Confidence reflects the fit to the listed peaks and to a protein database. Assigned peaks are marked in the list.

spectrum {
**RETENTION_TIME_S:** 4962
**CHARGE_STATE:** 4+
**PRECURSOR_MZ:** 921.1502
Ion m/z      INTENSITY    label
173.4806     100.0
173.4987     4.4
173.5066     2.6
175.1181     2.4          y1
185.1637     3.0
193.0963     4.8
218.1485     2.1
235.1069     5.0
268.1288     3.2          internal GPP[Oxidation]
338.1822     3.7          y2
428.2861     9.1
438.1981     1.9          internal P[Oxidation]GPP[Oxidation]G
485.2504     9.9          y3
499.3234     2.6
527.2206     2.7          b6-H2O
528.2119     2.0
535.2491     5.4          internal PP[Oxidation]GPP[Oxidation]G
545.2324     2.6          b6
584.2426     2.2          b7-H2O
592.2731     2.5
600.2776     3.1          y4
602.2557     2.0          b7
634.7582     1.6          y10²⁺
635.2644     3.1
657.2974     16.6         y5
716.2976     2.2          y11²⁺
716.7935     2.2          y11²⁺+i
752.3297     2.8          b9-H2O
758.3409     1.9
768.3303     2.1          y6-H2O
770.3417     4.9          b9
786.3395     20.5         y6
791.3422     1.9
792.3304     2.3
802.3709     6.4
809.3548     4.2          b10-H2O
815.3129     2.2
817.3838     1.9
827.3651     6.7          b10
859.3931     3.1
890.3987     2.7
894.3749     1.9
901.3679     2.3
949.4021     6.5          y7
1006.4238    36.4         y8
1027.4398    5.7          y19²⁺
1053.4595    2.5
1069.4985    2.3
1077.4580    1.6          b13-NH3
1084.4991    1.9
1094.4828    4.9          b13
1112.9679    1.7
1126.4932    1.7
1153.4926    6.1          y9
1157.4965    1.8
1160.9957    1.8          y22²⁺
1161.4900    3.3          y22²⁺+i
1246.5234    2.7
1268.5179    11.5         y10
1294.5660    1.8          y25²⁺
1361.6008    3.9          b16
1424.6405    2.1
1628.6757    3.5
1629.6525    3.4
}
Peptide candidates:
#1 GSQGSQGPAGPP[Oxidation]GPP[Oxidation]GPP[Oxidation]GP[Oxidation]PGPSGGGYDFGYEGDFYR [0.15]
#2 GSQGSQGPAGPP[Oxidation]GPP[Oxidation]GP[Oxidation]PGPP[Oxidation]GPSGGGYDFGYEGDFYR [0.15]
Measured neutral mass: 3680.572 Da

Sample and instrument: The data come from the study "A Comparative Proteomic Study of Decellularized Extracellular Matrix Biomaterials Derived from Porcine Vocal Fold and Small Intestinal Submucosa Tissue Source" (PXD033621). This sample is of Sus scrofa origin. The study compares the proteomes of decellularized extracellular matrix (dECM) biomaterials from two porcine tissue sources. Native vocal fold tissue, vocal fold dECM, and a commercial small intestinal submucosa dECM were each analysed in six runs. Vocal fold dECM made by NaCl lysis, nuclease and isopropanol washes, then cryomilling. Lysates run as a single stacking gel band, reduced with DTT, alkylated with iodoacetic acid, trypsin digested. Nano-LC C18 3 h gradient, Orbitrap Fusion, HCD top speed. Sample conditions: material: small intestinal submucosa; treatment: decellularized (commercial). Proteins were cut into peptides with trypsin. Spectra were acquired on Orbitrap Fusion.